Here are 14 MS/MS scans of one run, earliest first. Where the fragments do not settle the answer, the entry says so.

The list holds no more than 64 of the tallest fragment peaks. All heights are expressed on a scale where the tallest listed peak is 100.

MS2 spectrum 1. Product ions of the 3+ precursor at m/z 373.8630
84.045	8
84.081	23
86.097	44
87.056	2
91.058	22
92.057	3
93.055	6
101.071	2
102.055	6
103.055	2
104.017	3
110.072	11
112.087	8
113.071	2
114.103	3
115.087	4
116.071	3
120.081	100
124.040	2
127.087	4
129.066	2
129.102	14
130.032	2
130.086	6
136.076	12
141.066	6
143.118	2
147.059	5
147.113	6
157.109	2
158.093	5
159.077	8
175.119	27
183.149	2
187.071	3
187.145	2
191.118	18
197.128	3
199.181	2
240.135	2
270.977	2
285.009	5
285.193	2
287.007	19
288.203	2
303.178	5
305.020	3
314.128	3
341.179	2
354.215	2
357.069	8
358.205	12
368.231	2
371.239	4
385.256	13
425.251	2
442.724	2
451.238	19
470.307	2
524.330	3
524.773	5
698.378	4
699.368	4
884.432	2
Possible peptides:
1. AFGEC[Propionamide]RPLR [favoured]
What each peak is:
175.119: y1
288.203: y2
385.256: y3
358.205: y5++
451.238: y7++
524.773: y8++
157.109: y1-H2O
158.093: y1-NH3
368.231: y3-NH3
524.330: y4-NH3
698.378: y5-NH3
442.724: y7-NH3++
191.118: a2
159.077: internal GE-CO
187.071: internal GE
84.045: Imm-E-H2O
86.097: Imm-L/I
102.055: Imm-E
112.087: Imm-R-NH3
120.081: Imm-F

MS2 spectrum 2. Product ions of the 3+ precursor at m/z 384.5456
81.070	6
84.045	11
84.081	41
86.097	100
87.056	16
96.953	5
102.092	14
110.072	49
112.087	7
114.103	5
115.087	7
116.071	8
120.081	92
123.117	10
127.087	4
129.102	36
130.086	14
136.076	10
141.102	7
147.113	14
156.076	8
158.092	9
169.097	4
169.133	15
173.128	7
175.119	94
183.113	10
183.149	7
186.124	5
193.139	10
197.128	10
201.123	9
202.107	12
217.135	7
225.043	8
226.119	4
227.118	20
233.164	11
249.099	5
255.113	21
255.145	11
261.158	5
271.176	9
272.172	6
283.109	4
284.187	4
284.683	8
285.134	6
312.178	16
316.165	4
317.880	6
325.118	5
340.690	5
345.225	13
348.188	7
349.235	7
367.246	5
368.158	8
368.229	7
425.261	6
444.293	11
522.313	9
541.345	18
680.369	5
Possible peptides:
1. NPFLFK[Carbamidomethyl]SNK [outside chance]
2. NPFIFK[Carbamidomethyl]SNK [outside chance]
The sequence fits with Ile and with Leu.
What each peak is, assuming the first:
147.113: y1
261.158: y2
348.188: y3
680.369: y5
340.690: y5++
129.102: y1-H2O
130.086: y1-NH3
87.056: a1
84.081: Imm-K-NH3
86.097: Imm-L/I
120.081: Imm-F

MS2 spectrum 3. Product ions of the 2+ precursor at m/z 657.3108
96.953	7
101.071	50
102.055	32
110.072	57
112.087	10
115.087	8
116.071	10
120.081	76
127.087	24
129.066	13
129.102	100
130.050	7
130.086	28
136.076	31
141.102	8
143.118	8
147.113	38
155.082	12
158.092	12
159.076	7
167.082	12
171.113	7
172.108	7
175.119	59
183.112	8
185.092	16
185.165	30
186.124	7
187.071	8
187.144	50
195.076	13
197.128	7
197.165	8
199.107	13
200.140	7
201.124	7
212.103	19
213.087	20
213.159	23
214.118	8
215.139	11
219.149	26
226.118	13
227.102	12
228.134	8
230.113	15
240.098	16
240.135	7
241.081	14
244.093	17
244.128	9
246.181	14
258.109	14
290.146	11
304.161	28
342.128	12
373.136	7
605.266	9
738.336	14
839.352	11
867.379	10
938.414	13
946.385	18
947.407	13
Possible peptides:
1. FVQAEGGFAC[Carbamidomethyl]AR with an M+1 precursor [favoured]
What each peak is:
175.119: y1
738.336: y7
867.379: y8
938.414: y9
158.092: y1-NH3
219.149: a2
101.071: Imm-Q
102.055: Imm-E
112.087: Imm-R-NH3
120.081: Imm-F

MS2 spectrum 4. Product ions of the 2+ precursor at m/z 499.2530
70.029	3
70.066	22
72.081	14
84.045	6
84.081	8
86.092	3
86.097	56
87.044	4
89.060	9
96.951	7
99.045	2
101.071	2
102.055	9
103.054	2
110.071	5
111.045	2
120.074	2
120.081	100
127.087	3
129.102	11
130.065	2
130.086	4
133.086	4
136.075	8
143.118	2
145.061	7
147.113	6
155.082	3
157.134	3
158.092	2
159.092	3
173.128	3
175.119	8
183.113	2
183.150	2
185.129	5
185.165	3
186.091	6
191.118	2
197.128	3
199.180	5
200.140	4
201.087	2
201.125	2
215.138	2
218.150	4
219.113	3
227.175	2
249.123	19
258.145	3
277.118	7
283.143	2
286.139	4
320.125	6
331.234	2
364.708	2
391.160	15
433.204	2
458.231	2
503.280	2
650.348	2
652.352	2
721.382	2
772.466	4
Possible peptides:
1. FEAFD[Carbamidomethyl]LAK [favoured]
What each peak is:
147.113: y1
218.150: y2
331.234: y3
503.280: y4
650.348: y5
721.382: y6
277.118: b2
129.102: y1-H2O
130.086: y1-NH3
200.140: y2-H2O
201.125: y2-NH3
249.123: a2
157.134: internal LA-CO
185.129: internal LA
191.118: internal AF-CO
201.087: internal EA
219.113: internal AF
258.145: internal D[Carbamidomethyl]L-CO
286.139: internal D[Carbamidomethyl]L
320.125: internal FD[Carbamidomethyl]
391.160: internal AFD[Carbamidomethyl]
433.204: internal FD[Carbamidomethyl]L
84.045: Imm-E-H2O
84.081: Imm-K-NH3
86.097: Imm-L/I
102.055: Imm-E
120.081: Imm-F

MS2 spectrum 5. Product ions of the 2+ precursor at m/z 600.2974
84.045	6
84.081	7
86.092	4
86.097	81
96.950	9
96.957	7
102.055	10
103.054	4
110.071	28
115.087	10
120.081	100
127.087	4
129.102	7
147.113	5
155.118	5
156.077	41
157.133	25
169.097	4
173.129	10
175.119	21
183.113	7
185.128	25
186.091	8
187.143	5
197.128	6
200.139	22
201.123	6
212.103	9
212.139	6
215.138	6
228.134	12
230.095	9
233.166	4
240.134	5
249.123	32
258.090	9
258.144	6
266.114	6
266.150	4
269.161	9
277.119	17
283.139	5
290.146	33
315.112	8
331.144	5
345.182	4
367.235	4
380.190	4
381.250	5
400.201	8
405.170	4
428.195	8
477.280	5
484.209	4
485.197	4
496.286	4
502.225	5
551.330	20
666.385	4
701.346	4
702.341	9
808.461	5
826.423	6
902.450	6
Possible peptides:
1. FEPC[Carbamidomethyl]GLVQLH [probable]
What each peak is:
156.077: y1
269.161: y2
496.286: y4
826.423: y7
277.119: b2
380.190: y3-NH3
249.123: a2
200.139: internal VQ-CO
228.134: internal VQ
230.095: internal PC[Carbamidomethyl]-CO
258.090: internal PC[Carbamidomethyl]
315.112: internal PC[Carbamidomethyl]G
331.144: internal C[Carbamidomethyl]GL
428.195: internal PC[Carbamidomethyl]GL
84.045: Imm-E-H2O
86.097: Imm-L/I
102.055: Imm-E
110.071: Imm-H
120.081: Imm-F

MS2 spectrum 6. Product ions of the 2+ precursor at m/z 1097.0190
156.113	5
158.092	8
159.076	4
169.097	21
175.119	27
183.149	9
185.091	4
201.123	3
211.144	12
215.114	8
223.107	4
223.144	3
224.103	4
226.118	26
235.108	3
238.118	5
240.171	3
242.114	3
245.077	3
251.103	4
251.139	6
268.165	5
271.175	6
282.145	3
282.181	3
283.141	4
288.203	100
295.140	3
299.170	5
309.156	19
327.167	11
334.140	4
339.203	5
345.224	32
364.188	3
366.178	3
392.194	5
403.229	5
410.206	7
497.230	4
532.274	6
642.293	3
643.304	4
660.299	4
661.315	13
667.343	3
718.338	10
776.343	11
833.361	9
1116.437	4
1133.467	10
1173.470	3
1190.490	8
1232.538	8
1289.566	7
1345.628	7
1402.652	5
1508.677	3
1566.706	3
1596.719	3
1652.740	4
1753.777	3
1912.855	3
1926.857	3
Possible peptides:
1. IPAGTTSYLVNQD[Carbamidomethyl]DEEDLR [outside chance]
2. LPAGTTSYLVNQD[Carbamidomethyl]DEEDLR [outside chance]
3. IPAGTTSYLVNQDD[Carbamidomethyl]EEDLR [outside chance]
4. [Carbamidomethyl]-IPAGTTSYLVNQDDEEDLR [outside chance]
What each peak is, assuming the first:
175.119: y1
288.203: y2
403.229: y3
532.274: y4
661.315: y5
776.343: y6
1190.490: y9
1289.566: y10
1402.652: y11
1652.740: y13
1753.777: y14
211.144: b2
282.181: b3
339.203: b4
158.092: y1-NH3
271.175: y2-NH3
643.304: y5-H2O
1173.470: y9-NH3
183.149: a2
159.076: internal GT
169.097: internal PA
223.107: internal SY-CO
226.118: internal PAG
245.077: internal DE
251.103: internal SY
327.167: internal PAGT
364.188: internal SYL

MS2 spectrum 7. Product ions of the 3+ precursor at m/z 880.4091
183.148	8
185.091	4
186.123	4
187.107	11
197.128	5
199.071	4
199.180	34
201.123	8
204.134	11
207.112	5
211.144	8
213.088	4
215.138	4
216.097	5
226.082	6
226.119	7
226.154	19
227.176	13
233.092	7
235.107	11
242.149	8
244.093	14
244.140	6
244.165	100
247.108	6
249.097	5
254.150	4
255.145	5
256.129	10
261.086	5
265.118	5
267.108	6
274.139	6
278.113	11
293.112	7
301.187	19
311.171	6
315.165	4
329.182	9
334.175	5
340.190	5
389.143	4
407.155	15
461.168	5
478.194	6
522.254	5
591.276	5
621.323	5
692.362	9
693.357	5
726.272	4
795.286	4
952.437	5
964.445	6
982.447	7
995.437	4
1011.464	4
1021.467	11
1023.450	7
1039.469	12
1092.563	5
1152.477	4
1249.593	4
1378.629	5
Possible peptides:
1. IIASEH[Carbamidomethyl]EDSPLEYNEYAVYDPK [outside chance]
2. IIASEHED[Carbamidomethyl]SPLEYNEYAVYDPK [outside chance]
3. IIASEHE[Carbamidomethyl]DSPLEYNEYAVYDPK [outside chance]
4. IIASE[Carbamidomethyl]HEDSPLEYNEYAVYDPK [outside chance]
The peaks do not settle the modification site.
What each peak is, assuming the first:
244.165: y2
522.254: y4
621.323: y5
692.362: y6
227.176: b2
952.437: b8
1039.469: b9
1249.593: b11
1378.629: b12
226.154: y2-H2O
1021.467: b9-H2O
199.180: a2
334.175: internal YAV
389.143: internal EYN-H2O
407.155: internal EYN
478.194: internal NEYA

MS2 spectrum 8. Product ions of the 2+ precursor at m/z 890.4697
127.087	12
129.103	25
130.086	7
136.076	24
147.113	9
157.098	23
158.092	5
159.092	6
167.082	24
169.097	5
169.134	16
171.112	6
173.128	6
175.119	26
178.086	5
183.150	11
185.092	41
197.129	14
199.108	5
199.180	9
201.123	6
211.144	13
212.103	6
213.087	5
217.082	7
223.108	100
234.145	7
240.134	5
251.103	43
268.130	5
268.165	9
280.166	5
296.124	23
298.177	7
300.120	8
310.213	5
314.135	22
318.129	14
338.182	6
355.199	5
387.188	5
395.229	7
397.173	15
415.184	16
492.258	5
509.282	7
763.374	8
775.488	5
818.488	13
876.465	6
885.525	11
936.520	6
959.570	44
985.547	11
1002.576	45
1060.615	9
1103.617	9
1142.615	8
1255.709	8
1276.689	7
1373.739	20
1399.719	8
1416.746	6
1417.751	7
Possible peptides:
1. SYLPSETPSPLVK[Carbamyl]YR [probable]
What each peak is:
175.119: y1
338.182: y2
509.282: y3
818.488: y6
1002.576: y8
1103.617: y9
1416.746: y12
251.103: b2
158.092: y1-NH3
492.258: y3-NH3
985.547: y8-NH3
1399.719: y12-NH3
223.108: a2
280.166: internal LPS-H2O
296.124: internal PSE-H2O
298.177: internal LPS
300.120: internal SET-H2O
310.213: internal PLV
314.135: internal PSE
318.129: internal SET
395.229: internal PSPL
415.184: internal PSET
136.076: Imm-Y
1417.751: y12 isotope

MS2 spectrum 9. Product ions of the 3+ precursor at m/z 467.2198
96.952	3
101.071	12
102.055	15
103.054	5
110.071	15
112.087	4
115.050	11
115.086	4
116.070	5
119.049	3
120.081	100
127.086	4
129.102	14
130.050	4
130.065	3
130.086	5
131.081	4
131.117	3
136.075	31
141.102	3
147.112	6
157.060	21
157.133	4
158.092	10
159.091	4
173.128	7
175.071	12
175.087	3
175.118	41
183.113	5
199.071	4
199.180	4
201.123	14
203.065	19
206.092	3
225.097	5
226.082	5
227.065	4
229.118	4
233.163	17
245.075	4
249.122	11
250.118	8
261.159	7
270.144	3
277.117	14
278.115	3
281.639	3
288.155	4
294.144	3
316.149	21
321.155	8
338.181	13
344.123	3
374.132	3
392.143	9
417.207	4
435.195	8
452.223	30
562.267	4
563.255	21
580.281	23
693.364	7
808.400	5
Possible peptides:
1. SDLFEN[Deamidated]LQNYR [secure]
What each peak is:
175.118: y1
338.181: y2
452.223: y3
580.281: y4
693.364: y5
203.065: b2
316.149: b3
158.092: y1-NH3
321.155: y2-NH3
435.195: y3-NH3
562.267: y4-H2O
563.255: y4-NH3
175.071: a2
288.155: a3
201.123: internal DL-CO
227.065: internal EN[Deamidated]-H2O
229.118: internal DL
233.163: internal LF-CO
245.075: internal EN[Deamidated]
249.122: internal FE-CO
250.118: internal NY-CO
261.159: internal LF
277.117: internal FE
278.115: internal NY
374.132: internal FEN[Deamidated]-H2O
392.143: internal FEN[Deamidated]
101.071: Imm-Q
102.055: Imm-E
112.087: Imm-R-NH3
120.081: Imm-F
136.075: Imm-Y

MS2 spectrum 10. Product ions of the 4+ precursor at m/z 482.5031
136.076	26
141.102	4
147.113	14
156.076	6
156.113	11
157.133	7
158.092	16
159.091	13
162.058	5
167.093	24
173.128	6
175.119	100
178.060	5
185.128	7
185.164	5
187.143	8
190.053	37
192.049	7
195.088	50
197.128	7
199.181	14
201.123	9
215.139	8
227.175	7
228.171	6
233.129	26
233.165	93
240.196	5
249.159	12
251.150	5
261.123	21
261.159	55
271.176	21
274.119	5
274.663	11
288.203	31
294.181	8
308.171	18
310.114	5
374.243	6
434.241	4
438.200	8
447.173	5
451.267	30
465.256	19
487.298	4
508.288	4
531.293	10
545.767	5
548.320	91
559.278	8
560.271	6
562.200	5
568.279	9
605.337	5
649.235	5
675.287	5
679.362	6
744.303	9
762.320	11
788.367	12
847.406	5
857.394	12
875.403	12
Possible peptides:
1. LFLLDHH[Carbamidomethyl]DSIMPYLR [outside chance]
2. LFLLDH[Carbamidomethyl]HDSIMPYLR [outside chance]
3. LFLLDHHD[Carbamidomethyl]SIMPYLR [outside chance]
4. LFLLD[Carbamidomethyl]HHDSIMPYLR [outside chance]
The peaks do not settle the modification site.
What each peak is, assuming the first:
175.119: y1
288.203: y2
451.267: y3
548.320: y4
274.663: y4++
679.362: y5
261.159: b2
374.243: b3
568.279: b9++
158.092: y1-NH3
271.176: y2-NH3
434.241: y3-NH3
531.293: y4-NH3
559.278: b9-H2O++
233.165: a2
173.128: internal SI-CO
199.181: internal LL-CO
201.123: internal SI
227.175: internal LL
233.129: internal PY-CO
261.123: internal PY
310.114: internal H[Carbamidomethyl]D
447.173: internal DHH[Carbamidomethyl]
562.200: internal DHH[Carbamidomethyl]D
136.076: Imm-Y

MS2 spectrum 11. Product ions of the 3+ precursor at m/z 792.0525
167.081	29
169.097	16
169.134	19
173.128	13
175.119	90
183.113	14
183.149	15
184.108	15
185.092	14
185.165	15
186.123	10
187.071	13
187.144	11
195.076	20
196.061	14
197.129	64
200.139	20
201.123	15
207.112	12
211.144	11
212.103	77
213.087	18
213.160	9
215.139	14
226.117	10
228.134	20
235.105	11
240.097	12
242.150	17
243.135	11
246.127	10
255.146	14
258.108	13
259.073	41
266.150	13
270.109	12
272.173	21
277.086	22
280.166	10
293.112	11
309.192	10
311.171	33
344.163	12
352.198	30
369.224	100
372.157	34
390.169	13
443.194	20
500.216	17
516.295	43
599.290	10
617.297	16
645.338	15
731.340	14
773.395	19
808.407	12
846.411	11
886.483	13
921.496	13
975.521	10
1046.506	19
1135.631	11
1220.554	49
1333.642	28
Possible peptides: unknown

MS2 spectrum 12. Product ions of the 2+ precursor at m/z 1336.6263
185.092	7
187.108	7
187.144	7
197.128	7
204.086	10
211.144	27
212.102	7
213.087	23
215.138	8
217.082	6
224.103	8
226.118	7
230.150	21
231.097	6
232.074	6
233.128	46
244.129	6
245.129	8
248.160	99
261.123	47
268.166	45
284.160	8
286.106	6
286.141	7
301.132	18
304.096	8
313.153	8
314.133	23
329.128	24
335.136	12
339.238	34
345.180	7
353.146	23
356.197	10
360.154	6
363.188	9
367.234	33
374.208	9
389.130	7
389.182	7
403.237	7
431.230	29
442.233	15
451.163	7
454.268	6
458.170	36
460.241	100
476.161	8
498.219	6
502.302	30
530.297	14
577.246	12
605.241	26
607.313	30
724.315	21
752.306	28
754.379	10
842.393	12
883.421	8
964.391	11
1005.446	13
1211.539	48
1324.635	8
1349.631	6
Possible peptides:
1. YPIGVSSEGDITELPGC[Propionamide]EFFPDTK [favoured]
What each peak is:
248.160: y2
363.188: y3
460.241: y4
607.313: y5
754.379: y6
883.421: y7
1211.539: y10
1324.635: y11
261.123: b2
374.208: b3
431.230: b4
530.297: b5
1005.446: b10
230.150: y2-H2O
345.180: y3-H2O
442.233: y4-H2O
356.197: b3-H2O
233.128: a2
403.237: a4
502.302: a5
185.092: internal PD-CO
187.108: internal VS
187.144: internal IT-CO
197.128: internal IT-H2O
211.144: internal PI
213.087: internal PD
215.138: internal IT
217.082: internal SE
226.118: internal GVS-H2O
231.097: internal TE
232.074: internal GC[Propionamide]
244.129: internal GVS
245.129: internal FP
268.166: internal PIG
286.141: internal GDI
304.096: internal C[Propionamide]E
314.133: internal PDT
329.128: internal PGC[Propionamide]
360.154: internal FPD
367.234: internal PIGV
389.130: internal SEGD
451.163: internal C[Propionamide]EF
454.268: internal PIGVS
458.170: internal PGC[Propionamide]E
605.241: internal PGC[Propionamide]EF
752.306: internal PGC[Propionamide]EFF

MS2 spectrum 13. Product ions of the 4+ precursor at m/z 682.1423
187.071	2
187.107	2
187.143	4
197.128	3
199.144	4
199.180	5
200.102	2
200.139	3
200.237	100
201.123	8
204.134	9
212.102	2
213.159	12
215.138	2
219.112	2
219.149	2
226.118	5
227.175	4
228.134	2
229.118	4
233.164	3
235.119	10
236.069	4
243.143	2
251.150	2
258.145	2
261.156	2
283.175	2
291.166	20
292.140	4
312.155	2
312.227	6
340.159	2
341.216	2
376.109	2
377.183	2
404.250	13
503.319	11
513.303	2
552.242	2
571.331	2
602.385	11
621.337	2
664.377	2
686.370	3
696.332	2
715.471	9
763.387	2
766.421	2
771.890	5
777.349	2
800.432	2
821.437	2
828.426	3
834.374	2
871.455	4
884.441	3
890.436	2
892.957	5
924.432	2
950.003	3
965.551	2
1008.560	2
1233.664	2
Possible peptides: no reliable match

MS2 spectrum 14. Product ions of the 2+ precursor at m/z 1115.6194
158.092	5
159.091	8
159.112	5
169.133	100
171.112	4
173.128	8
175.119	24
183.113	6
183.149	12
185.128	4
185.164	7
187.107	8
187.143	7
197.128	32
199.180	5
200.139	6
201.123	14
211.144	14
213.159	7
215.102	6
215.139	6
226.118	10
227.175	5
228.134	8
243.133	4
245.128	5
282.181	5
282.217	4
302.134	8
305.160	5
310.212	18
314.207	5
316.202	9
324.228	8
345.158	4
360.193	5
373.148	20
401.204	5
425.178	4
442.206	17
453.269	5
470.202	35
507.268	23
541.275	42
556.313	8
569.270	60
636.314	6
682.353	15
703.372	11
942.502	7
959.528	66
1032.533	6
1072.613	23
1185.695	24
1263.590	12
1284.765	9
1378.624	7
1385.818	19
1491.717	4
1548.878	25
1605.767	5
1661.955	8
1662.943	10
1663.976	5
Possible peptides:
1. [Carbamyl]-QNSPVIYTVLLPLLEGQFR [probable]
What each peak is:
175.119: y1
507.268: y4
636.314: y5
959.528: y8
1072.613: y9
1185.695: y10
1284.765: y11
1385.818: y12
1548.878: y13
1661.955: y14
373.148: b3
470.202: b4
569.270: b5
682.353: b6
158.092: y1-NH3
305.160: y2-NH3
942.502: y8-NH3
345.158: a3
442.206: a4
541.275: a5
169.133: internal PV-CO
173.128: internal TV-CO
183.113: internal TV-H2O
183.149: internal LP-CO
185.164: internal VI-CO
197.128: internal PV
199.180: internal LL-CO
201.123: internal TV
211.144: internal LP
213.159: internal VI
215.139: internal LE-CO
227.175: internal LL
243.133: internal LE
310.212: internal PVI
314.207: internal TVL
324.228: internal LLP
453.269: internal PLLE

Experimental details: The proteins were cleaved with trypsin. MS2 fragmentation method: HCD.